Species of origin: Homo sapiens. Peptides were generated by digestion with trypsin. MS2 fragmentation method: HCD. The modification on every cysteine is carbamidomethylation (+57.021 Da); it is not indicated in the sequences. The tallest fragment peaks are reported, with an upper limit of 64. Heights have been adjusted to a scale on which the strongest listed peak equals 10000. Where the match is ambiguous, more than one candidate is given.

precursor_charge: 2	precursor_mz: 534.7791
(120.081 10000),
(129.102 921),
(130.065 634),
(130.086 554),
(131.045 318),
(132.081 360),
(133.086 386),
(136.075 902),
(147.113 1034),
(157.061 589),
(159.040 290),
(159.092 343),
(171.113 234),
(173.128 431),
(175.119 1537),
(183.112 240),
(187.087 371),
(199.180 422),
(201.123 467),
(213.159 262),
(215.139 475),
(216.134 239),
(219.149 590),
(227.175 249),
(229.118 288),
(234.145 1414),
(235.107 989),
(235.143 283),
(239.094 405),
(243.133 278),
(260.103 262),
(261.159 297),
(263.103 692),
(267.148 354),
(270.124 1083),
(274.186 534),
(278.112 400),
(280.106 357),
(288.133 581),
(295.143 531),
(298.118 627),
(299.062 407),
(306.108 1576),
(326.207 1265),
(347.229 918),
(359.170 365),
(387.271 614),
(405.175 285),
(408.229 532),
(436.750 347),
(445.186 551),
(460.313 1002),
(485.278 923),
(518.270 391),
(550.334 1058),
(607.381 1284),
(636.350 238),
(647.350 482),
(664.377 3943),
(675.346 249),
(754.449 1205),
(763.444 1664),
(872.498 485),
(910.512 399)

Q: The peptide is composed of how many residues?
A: 8 residues long.

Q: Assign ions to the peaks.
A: immonium F = 120.081, y5 = 664.377, y6 = 763.444, b2 = 306.108, y1 = 175.119, y4 = 550.334, immonium Y = 136.075, y3 = 387.271, y2 = 274.186, y5-17 = 647.350, a2 = 278.112, y7 = 910.512, a1 = 131.045, b1 = 159.040, b3 = 405.175, internal-LV = 213.159

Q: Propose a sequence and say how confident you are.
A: {"[Carbamyl]-DFVNYLVR": 0.85}

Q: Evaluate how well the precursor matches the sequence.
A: By calculation the m/z is 534.7773, which means an error of +3.4 ppm.